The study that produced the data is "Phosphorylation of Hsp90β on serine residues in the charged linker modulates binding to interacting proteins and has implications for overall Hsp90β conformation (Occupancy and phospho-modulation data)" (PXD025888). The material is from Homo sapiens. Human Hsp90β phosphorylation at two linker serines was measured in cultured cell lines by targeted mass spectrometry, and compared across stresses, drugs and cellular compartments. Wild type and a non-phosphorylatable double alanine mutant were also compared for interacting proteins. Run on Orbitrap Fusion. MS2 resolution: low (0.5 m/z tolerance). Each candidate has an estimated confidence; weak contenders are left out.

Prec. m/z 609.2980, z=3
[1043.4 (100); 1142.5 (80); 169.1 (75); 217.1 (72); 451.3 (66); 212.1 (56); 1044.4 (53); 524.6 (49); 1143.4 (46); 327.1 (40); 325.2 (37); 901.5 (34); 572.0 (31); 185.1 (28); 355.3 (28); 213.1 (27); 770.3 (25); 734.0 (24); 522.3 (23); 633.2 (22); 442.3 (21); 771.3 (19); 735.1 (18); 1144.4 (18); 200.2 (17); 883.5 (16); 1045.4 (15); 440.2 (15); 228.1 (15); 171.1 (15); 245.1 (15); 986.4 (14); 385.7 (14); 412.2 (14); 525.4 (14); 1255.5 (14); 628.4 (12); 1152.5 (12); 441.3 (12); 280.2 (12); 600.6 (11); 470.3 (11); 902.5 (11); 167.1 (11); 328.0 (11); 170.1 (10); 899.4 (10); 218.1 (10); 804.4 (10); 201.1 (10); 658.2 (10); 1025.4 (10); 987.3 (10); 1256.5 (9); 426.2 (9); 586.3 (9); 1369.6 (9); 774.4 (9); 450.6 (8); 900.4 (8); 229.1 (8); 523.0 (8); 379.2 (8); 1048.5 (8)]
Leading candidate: IMDPNIVGSEHYDVAR[+10.0083], probability 99%
Calculated mass: 1824.8704 Da | Share of listed intensity explained: 46% | Taxon: Homo sapiens | Neutral mass: 1824.872 Da | Order not shown by the fragments: I1-M2, V14-A15
Identified fragments: {"167.1": "y1-H2O+", "185.1": "y1+", "217.1": "a2+", "245.1": "b2+", "355.3": "y3+", "385.7": "y6++", "470.3": "y4+", "522.3": "y9++", "572.0": "y10++", "628.4": "y11++", "633.2": "y5+", "734.0": "y13++", "770.3": "y6+", "899.4": "y7+", "986.4": "y8+", "987.3": "y8+ 13C", "1025.4": "y9-H2O+", "1043.4": "y9+", "1044.4": "y9+ 13C", "1142.5": "y10+", "1143.4": "y10+ 13C", "1255.5": "y11+", "1256.5": "y11+ 13C", "1369.6": "y12+"}